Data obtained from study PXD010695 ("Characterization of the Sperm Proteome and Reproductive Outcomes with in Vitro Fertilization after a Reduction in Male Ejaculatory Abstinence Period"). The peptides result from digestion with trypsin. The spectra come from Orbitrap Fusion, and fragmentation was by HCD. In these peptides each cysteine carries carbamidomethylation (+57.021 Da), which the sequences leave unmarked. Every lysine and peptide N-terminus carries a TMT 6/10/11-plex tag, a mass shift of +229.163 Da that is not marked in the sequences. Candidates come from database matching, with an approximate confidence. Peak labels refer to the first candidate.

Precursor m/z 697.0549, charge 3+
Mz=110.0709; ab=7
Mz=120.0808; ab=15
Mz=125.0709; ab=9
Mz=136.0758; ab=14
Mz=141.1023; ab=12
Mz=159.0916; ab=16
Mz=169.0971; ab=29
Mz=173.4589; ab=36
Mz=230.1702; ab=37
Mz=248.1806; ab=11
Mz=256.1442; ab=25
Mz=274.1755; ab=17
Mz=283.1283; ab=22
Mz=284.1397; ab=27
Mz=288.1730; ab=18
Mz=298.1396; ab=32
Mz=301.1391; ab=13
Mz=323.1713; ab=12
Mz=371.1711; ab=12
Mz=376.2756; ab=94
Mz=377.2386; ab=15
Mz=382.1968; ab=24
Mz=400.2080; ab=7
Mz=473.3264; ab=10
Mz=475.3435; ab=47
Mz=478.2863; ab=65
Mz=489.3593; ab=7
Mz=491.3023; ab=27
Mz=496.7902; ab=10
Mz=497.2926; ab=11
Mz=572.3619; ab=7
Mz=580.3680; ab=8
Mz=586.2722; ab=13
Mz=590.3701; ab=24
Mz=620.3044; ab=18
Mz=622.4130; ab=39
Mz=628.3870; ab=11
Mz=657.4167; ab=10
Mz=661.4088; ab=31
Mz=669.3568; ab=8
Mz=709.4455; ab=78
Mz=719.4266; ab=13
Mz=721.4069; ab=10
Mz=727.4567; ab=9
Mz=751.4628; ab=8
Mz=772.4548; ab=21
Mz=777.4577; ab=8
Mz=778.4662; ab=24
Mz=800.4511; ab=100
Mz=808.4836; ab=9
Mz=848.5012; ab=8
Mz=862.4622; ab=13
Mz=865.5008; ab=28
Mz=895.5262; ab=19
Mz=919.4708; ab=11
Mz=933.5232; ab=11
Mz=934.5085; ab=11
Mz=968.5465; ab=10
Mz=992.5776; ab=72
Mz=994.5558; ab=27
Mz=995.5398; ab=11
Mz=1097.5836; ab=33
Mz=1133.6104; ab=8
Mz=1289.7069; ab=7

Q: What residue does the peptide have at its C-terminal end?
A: The residue is lysine (K).

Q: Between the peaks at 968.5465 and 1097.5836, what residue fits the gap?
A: The gap amounts to 129.0371; the matching residue is glutamate (E) at residue mass 129.0426.

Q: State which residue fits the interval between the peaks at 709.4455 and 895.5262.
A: Delta = 186.0807; match: tryptophan (W) (residue mass 186.0793).

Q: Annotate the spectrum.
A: 800.45 b(5) | 376.28 y(1) | 709.45 y(4) | 992.58 y(6) | 478.29 b(2) | 475.34 y(2) | 622.41 y(3) | 230.17 tag ion | 1097.58 b(8) | 298.14 internal-PAE | 169.10 internal-PA | 284.14 internal-PW | 256.14 internal-PW-CO | 772.45 a(5) | 895.53 y(5) | 620.30 internal-PPQPAE | 159.09 imm W | 120.08 imm F | 377.24 b(1) | 323.17 internal-PPQ | 141.10 internal-PA-CO | 371.17 internal-PWS | 497.29 y(6)++ isotope | 496.79 y(6)++ | 968.55 b(7) | 1289.71 y(9)

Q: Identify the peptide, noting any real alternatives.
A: {"FTPPQPAEPWSFVK": "almost certain"}

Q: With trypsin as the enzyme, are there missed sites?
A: None present.

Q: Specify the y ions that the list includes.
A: y1, y2, y3, y4, y5, y6 and y9.

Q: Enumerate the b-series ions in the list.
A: b1, b2, b5, b7 and b8.